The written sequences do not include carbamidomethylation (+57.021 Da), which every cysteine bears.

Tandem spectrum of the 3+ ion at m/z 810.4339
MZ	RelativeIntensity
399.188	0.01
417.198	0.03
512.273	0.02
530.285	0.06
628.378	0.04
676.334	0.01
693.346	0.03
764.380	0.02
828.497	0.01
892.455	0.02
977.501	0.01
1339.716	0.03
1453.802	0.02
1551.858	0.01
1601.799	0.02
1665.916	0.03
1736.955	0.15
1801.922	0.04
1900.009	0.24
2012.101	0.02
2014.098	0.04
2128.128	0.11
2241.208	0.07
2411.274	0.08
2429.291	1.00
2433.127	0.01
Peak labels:
628.378  y(6)
828.497  y(8)
1339.716  y(11)
1551.858  y(13)
1665.916  y(14)
1736.955  y(15)
1900.009  y(16)
2128.128  y(18)
2241.208  y(19)
417.198  b(4)
530.285  b(5)
693.346  b(6)
764.380  b(7)
977.501  b(9)
1601.799  b(13)
1801.922  b(15)
399.188  b(4)-18
512.273  b(5)-18
892.455  b(15)-18^2+
2429.291  parent
Peptide: TSLDLYANVIHCK[hydroxyisobutyryl]SLPGVVTR
Est. probability: 85%
Other possibilities: nothing close
Mods: hydroxyisobutyrylation on K13
Molecular formula: C107H177N29O33S
Monoisotopic mass: 2428.2784 Da
Mass error: +0.6 ppm
Explained intensity: 92%
Cleavages seen: 11 of 20
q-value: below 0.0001
Precursor neutral mass: 2428.280 Da
Residues whose order the peaks leave open: T1-S2, H11-K13, S14-L15, P16-R21

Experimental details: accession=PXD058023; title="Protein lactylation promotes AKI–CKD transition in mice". Sample: Mus musculus. Conditions of this sample: material: kidney. Digestion was done with trypsin. The spectra were recorded on timsTOF Pro. Where isotope peaks gave a fragment's charge, it was converted to its singly charged m/z.